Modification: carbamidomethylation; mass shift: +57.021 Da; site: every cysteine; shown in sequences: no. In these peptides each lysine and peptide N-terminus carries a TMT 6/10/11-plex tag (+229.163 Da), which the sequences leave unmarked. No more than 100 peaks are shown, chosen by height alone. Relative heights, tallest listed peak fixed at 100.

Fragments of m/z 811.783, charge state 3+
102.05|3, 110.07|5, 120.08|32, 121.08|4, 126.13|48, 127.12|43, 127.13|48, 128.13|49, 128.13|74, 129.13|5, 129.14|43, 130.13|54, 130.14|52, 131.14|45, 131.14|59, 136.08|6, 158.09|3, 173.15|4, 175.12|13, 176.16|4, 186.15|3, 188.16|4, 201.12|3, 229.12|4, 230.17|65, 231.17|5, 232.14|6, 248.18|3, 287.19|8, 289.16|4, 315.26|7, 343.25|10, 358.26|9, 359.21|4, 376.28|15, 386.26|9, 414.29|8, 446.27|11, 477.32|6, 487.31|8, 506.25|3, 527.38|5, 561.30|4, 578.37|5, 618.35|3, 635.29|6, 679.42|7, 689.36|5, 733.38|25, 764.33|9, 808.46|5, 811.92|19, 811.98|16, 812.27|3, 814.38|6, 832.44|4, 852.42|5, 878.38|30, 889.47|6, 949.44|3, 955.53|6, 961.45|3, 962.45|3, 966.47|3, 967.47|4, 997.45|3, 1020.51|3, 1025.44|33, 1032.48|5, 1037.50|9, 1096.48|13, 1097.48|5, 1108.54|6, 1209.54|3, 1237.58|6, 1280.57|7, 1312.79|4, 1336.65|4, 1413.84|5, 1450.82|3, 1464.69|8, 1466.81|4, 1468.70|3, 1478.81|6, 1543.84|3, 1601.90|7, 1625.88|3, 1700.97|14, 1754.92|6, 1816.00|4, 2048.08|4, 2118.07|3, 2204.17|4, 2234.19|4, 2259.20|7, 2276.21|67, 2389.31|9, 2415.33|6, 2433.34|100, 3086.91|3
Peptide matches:
#1 GVTMDVGMTKFETTTK (prob. 99%)
Formula: C98[13C]12H184N21[15N]3O32S2 | Calculated monoisotopic mass: 2432.3264 Da | Bond coverage: 15 of 15 | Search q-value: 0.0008 | Protein's organism: Homo sapiens | Observed mass: 2432.327 Da | Residues whose order the peaks leave open: none
Fragment assignments: 2433.34 p, 128.13 reporter, 230.17 whole tag, 131.14 reporter, 130.13 reporter, 130.14 reporter, 128.13 reporter, 126.13 reporter, 127.13 reporter, 131.14 reporter, 129.14 reporter, 127.12 reporter, 120.08 imm. F, 733.38 b5, 376.28 y1, 1700.97 y11, 358.26 a2, 386.26 b2, 287.19 b1, 487.31 b3, 679.42 y4, 1601.90 y10, 955.53 y6, 477.32 y2, 889.47 b7, 1754.92 b12, 1478.81 b10, 231.17 whole tag 13C, 1413.84 y8, 808.46 y5, 129.13 reporter, 578.37 y3, 2048.08 y14, 121.08 imm. F 13C, 832.44 b6, 1312.79 y7, 1816.00 y12, 102.05 imm. E, 1020.51 b8, 618.35 b4, 1625.88 b11, 1450.82 a10

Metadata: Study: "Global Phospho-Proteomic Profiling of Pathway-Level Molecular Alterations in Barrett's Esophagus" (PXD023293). The sample derives from Homo sapiens. Recorded for this sample: material: esophageal biopsy; multiplexed: Barrett's esophagus, paired adjacent normal and non-Barrett's control biopsies. Peptides were generated by digestion with trypsin. Instrument of acquisition: Q Exactive HF-X. Charge deconvolution was applied to those fragments whose charge was readable.